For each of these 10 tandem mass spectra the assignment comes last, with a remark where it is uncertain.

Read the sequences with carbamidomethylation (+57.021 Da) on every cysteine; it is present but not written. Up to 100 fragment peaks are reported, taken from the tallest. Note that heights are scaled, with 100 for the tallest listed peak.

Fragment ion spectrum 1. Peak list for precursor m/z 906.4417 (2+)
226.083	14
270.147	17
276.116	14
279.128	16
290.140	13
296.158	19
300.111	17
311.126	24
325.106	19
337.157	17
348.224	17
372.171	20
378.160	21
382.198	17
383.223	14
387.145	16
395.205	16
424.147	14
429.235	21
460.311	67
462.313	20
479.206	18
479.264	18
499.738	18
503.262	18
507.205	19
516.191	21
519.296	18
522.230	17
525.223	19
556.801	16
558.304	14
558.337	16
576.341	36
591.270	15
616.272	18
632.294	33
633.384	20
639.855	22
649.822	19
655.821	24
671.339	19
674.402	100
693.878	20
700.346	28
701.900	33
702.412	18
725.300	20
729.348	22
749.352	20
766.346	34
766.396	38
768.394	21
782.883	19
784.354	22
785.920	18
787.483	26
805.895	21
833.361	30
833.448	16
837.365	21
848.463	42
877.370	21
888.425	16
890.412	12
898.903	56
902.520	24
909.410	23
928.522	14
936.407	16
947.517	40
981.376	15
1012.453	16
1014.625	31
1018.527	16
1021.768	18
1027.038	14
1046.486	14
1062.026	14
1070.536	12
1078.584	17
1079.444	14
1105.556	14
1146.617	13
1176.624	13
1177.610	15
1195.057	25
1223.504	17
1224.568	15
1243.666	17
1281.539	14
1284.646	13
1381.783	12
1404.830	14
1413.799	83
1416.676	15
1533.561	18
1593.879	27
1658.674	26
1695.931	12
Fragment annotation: 460.311 y_4 | 674.402 y_6 | 787.483 y_7 | 947.517 y_8 | 1177.610 y_10 | 378.160 b_3 | 507.205 b_4 | 558.304 y_5-NH3 | 1416.676 y_12-H2O
Sequence: TFEEQTECIVN(+0.98)SLLK (prob. 70%)

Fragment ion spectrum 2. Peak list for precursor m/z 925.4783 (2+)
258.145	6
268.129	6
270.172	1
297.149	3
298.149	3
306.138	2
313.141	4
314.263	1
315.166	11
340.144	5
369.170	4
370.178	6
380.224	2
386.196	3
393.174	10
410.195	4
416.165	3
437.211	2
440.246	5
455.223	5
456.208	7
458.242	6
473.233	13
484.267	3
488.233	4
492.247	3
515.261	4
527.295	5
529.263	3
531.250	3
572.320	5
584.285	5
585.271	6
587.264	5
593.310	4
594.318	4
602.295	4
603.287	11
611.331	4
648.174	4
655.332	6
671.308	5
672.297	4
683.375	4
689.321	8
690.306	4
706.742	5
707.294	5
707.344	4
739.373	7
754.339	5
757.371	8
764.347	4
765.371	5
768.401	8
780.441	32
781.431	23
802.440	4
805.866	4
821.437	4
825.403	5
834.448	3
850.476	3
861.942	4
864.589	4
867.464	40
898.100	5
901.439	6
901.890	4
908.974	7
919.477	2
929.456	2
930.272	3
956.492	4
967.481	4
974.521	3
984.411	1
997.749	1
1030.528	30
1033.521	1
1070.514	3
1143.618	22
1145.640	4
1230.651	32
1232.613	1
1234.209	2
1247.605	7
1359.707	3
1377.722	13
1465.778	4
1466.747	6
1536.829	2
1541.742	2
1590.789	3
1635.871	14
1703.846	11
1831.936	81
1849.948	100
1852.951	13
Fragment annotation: 683.375 y_6 | 780.441 y_7 | 867.464 y_8 | 1030.528 y_9 | 1143.618 y_10 | 572.320 y_10++ | 1230.651 y_11 | 1377.722 y_12 | 768.401 y_14++ | 315.166 b_3 | 386.196 b_4 | 473.233 b_5 | 707.344 b_7 | 1070.514 b_10 | 1703.846 b_16 | 258.145 y_2-NH3 | 1359.707 y_12-H2O | 369.170 b_4-NH3 | 455.223 b_5-H2O | 456.208 b_5-NH3 | 602.295 b_6-H2O | 603.287 b_6-NH3 | 689.321 b_7-H2O | 690.306 b_7-NH3 | 1849.948 parent | 393.174 int ASFS
Sequence: QSVASFSIYSPHTGIQK (prob. 99%)

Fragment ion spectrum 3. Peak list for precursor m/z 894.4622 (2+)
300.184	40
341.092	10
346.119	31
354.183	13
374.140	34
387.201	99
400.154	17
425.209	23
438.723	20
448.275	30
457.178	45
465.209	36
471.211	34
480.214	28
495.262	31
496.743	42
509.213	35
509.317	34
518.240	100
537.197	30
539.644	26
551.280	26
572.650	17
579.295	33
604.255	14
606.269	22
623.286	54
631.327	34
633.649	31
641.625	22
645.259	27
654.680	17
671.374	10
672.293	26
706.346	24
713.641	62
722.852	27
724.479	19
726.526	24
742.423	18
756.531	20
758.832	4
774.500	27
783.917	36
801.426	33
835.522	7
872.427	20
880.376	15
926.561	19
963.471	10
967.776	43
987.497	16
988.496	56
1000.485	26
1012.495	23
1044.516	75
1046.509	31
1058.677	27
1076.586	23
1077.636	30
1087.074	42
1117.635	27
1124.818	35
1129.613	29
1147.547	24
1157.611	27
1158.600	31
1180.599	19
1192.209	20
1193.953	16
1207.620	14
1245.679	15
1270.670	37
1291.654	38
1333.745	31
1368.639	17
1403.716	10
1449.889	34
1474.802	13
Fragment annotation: 671.374 y_5 | 742.423 y_6 | 987.497 y_9 | 1044.516 y_10 | 1157.611 y_11 | 579.295 y_11++ | 1270.670 y_12 | 387.201 b_3 | 518.240 b_4 | 631.327 b_5 | 801.426 b_7 | 1046.509 b_10
Sequence: (+26.02)-VNFMIIGGGMAYTFLK (prob. 40%)

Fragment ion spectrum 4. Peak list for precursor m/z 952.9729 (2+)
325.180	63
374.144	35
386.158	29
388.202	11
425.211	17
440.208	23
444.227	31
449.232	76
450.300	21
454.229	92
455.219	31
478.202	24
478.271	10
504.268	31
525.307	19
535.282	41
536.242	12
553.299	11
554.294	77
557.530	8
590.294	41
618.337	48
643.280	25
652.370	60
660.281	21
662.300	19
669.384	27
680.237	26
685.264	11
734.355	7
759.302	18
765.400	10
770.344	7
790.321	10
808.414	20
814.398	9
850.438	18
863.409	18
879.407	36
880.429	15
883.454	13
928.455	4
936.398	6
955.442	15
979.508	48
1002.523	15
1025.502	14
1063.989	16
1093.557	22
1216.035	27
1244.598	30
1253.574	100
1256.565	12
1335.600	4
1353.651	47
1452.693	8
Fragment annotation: 618.337 y_5 | 765.400 y_6 | 880.429 y_7 | 979.508 y_8 | 1093.557 y_9 | 1253.574 y_10 | 454.229 b_4 | 553.299 b_5 | 652.370 b_6 | 1025.502 b_9 | 863.409 y_7-NH3 | 1335.600 y_11-NH3 | 535.282 b_5-H2O | 444.227 int GLIC
Sequence: (+26.02)-LGQEVVCNVDFGLICR (prob. 85%)

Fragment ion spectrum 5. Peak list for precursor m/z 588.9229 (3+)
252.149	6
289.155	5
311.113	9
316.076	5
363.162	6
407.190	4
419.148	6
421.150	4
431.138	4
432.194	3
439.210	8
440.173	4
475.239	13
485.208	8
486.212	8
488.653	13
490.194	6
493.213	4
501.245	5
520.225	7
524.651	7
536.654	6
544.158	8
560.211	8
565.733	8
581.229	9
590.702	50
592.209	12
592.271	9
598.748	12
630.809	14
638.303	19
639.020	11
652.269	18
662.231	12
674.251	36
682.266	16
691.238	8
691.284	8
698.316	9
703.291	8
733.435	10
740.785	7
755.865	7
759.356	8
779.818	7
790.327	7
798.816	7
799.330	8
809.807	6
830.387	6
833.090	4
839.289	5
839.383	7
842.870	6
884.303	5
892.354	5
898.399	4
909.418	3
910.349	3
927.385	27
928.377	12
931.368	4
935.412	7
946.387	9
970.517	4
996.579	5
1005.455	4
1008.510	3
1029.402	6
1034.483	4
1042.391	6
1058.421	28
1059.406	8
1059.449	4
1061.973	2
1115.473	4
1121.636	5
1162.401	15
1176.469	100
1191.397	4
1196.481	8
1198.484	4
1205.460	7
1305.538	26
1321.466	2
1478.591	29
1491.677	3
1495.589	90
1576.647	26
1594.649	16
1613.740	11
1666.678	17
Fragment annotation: 475.239 y_3 | 638.303 y_4 | 927.385 y_6 | 1058.421 y_7 | 1495.589 y_11 | 1594.649 y_12 | 910.349 y_6-NH3 | 1305.538 y_9-H2O | 682.266 y_10-NH3++ | 1576.647 y_12-H2O
Sequence: VAVN(+0.98)GQHMCEYYHR (prob. 60%); else VAVNGQ(+0.98)HMCEYYHR (prob. 25%)
The doubt is over which residue is modified.

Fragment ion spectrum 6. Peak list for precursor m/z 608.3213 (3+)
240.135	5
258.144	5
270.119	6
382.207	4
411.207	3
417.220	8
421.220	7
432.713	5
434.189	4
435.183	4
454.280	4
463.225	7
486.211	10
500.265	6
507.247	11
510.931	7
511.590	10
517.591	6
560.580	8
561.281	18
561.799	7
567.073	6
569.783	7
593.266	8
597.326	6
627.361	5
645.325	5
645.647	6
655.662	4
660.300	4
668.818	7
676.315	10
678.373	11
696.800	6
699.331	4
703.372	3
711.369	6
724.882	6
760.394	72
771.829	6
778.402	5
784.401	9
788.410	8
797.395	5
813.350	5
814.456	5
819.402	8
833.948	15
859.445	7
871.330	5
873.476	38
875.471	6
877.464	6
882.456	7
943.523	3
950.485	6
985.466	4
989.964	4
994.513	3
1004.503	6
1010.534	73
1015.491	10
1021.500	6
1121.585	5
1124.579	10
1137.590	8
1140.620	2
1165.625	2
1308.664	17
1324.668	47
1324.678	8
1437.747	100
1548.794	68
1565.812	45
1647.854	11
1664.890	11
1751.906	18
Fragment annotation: 507.247 y_5 | 703.372 y_7 | 760.394 y_8 | 873.476 y_9 | 1010.534 y_10 | 1324.678 y_12 | 1437.747 y_13 | 1565.812 y_14 | 1664.890 y_15 | 1751.906 y_16 | 258.144 b_3 | 950.485 b_8 | 561.281 y_11-NH3++ | 1548.794 y_14-NH3 | 1647.854 y_15-NH3 | 240.135 b_3-H2O
Sequence: ASVQLWQHLGT(-18.01)LSTGSR (prob. 65%); else ASVQLWQHLGTLST(-18.01)GSR (prob. 10%); else ASVQLWQHLGTLSTGS(-18.01)R (prob. 10%); else ASVQLWQHLGTLS(-18.01)TGSR (prob. 5%)
The doubt is over which residue is modified.

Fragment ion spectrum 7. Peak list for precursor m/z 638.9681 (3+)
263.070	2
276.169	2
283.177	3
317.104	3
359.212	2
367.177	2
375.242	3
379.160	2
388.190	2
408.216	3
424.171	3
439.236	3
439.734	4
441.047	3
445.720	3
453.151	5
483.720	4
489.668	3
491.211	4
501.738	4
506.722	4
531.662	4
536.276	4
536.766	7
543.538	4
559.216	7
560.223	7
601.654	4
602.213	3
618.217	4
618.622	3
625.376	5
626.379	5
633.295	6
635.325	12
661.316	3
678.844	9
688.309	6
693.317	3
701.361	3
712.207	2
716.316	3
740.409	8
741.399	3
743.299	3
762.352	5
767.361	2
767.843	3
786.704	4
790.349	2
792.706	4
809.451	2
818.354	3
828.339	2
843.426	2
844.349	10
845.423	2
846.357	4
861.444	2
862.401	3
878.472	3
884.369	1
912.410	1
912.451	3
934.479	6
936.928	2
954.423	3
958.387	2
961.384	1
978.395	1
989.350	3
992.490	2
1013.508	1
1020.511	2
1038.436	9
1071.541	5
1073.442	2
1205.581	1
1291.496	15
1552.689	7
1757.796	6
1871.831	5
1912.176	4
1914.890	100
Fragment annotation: 276.169 y_2 | 375.242 y_3 | 625.376 y_5 | 740.409 y_6 | 439.236 y_7++ | 934.479 y_8 | 1071.541 y_9 | 536.276 y_9++ | 635.325 y_11++ | 678.844 y_12++ | 559.216 b_5 | 743.299 b_7 | 844.349 b_8 | 491.211 b_9++ | 1038.436 b_10 | 633.295 parent-NH3+++ | 1914.890 parent
Sequence: M(+15.99)SIND(-18.01)SPTHGHDIHVTR (prob. 50%); else M(+15.99)S(-18.01)INDSPTHGHDIHVTR (prob. 35%)
The doubt is over which residue is modified.

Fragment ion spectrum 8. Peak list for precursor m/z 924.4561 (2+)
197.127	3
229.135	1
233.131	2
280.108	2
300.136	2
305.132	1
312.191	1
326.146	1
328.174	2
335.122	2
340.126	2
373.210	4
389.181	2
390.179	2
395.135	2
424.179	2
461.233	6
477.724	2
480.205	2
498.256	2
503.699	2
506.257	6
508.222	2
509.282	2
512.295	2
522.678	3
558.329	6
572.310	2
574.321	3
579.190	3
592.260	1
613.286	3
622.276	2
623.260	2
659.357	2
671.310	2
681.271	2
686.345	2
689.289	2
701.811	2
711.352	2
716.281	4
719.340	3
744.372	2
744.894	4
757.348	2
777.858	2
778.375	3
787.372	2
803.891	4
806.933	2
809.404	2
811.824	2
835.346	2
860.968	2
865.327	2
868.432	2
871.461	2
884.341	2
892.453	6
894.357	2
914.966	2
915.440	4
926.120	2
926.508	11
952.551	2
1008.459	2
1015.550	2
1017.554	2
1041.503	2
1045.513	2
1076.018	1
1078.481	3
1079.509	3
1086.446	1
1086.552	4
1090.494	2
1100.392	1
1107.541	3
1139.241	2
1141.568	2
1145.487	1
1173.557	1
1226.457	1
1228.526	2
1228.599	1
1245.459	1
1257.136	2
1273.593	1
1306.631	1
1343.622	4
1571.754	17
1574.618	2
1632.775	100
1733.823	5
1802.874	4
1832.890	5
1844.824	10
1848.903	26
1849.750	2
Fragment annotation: 461.233 y_4 | 574.321 y_5 | 1045.513 y_9 | 1632.775 y_14 | 1733.823 y_15 | 312.191 b_3 | 558.329 b_5 | 1273.593 b_11 | 197.127 b_2-H2O | 915.440 parent-NH3++
Sequence: ITPVFDENDELIENAK via the M+1 peak (prob. 55%)

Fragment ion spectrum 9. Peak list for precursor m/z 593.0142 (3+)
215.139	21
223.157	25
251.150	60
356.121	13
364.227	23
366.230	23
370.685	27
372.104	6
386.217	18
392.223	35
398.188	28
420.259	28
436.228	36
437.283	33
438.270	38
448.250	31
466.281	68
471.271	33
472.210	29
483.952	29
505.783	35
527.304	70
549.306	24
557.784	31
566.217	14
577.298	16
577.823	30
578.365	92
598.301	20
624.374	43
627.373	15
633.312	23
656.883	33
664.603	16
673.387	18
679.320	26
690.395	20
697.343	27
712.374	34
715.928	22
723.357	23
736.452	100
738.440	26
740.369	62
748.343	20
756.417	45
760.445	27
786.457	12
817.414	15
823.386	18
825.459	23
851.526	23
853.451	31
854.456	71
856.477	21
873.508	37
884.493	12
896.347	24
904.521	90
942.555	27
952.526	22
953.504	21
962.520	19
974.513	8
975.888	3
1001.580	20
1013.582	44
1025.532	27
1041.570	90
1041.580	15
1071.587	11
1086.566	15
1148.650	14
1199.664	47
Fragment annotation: 736.452 y_6 | 873.508 y_7 | 1001.580 y_8 | 1199.664 y_10 | 656.883 y_11++ | 215.139 b_2 | 578.365 b_5 | 904.521 b_8 | 1041.580 b_9 | 856.477 y_7-NH3 | 1013.582 a_9 | 740.369 int PTQHLY
Sequence: TLLHIPTQHLYIVTK (prob. 75%)

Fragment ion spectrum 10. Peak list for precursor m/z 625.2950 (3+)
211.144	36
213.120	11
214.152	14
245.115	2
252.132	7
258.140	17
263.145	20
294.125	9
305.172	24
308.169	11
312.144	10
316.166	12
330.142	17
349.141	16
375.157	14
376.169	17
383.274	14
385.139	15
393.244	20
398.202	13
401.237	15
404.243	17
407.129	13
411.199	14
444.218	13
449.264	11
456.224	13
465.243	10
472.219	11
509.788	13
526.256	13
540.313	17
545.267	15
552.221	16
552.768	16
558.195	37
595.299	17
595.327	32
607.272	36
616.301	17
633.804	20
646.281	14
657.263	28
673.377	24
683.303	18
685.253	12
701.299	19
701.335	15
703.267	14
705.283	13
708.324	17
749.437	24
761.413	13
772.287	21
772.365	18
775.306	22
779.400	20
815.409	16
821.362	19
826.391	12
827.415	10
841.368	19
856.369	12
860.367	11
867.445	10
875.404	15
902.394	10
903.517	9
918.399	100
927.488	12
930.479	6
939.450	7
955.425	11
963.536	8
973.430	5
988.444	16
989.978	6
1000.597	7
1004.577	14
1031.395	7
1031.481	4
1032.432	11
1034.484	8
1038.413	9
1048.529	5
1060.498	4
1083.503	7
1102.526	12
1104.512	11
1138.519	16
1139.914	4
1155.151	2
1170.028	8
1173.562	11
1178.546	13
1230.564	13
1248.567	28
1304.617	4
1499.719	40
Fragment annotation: 607.272 y_5 | 918.399 y_8 | 1031.481 y_9 | 1102.526 y_10 | 1173.562 y_11 | 1230.564 y_12 | 1499.719 y_15 | 472.219 b_5 | 701.335 b_8 | 772.365 b_9 | 245.115 y_2-NH3
Sequence: PGYGPTAGAAISSHMDVDK (prob. 90%)

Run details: The biological material was derived from Mus musculus. The digesting enzyme was trypsin. These spectra were measured on timsTOF Pro. Multiply charged fragments may be listed at their singly charged m/z, since the data were charge-deconvoluted.